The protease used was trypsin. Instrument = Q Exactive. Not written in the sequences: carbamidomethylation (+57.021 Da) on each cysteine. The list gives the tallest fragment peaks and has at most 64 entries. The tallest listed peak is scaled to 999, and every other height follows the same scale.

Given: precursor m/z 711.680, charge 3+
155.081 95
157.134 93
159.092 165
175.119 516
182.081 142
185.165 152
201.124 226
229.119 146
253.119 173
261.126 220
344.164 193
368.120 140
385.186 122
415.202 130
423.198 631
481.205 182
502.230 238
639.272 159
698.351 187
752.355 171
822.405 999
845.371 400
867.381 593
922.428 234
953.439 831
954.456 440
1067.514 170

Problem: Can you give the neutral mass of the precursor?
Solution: That works out to 2132.018 Da: (m/z − 1.00728) × 3.

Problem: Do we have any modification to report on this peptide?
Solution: No modification to report.

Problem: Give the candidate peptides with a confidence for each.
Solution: DHDLTGLDISIMGYNEAIR (very strong, 99%)

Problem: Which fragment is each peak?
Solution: {"175.119": "y1", "822.405": "y7", "953.439": "y8", "368.120": "b3", "481.205": "b4", "639.272": "b6", "752.355": "b7", "867.381": "b8", "1067.514": "b10", "201.124": "int IS", "229.119": "int DL"}